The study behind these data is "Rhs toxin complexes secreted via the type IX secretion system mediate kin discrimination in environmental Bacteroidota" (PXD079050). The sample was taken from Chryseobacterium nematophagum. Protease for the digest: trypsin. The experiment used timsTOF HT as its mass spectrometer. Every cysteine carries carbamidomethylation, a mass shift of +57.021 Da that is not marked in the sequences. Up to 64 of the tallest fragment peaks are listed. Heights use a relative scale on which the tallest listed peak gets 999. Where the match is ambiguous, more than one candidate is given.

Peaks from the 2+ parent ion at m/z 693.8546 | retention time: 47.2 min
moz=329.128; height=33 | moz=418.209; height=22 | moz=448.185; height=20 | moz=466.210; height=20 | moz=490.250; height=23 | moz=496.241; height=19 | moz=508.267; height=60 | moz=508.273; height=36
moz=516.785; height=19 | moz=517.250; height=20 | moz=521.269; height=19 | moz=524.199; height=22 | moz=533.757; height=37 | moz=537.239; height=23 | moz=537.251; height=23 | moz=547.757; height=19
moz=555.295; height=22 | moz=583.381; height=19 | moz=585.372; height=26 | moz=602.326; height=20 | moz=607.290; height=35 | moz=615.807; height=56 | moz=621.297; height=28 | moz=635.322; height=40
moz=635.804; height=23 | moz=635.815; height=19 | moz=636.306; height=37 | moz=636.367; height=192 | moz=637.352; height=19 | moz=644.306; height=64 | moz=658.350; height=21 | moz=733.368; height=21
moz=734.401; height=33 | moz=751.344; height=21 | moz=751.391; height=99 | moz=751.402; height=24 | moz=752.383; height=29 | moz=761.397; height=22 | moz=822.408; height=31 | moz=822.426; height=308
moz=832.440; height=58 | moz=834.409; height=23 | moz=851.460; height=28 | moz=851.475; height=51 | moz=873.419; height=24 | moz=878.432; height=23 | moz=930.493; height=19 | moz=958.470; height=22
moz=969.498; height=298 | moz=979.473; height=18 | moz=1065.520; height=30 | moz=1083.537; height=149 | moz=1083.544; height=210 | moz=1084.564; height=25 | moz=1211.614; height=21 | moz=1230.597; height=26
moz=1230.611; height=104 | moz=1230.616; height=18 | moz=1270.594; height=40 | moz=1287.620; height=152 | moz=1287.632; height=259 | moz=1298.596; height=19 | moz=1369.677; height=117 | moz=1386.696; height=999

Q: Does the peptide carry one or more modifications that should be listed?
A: Nope.

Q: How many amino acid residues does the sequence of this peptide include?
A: Residue count: 11.

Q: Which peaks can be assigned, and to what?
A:
ion	m/z
y(3)+	508.267
y(4)+	636.367
y(5)+	751.391
y(6)+	822.426
y(7)+	969.498
y(8)+	1083.537
y(9)+	1230.611
y(9)++	615.807
y(10)+	1287.632
b(4)+	418.209
b(6)+	636.306
b(7)+	751.344
b(9)+	1065.520
y(8)-NH3++	533.757
y(9)-NH3++	607.290
y(10)-NH3+	1270.594
y(10)-H2O++	635.322
y(10)-NH3++	635.804
p+	1386.696
int. NFAD	448.185
int. GFNF	466.210

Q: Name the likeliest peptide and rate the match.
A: {"VGFNFADKWFR": "high, 99%"}

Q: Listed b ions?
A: b4, b6, b7 and b9.

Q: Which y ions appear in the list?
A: y3, y4, y5, y6, y7, y8, y9 and y10.

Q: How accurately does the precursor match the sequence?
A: Theoretical m/z 693.8513; mass error +4.8 ppm.

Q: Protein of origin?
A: Aromatic hydrocarbon degradation protein (D1632_07930, A0A3M7LC37), residues 413 to 423; number of other genes with the same peptide: 1.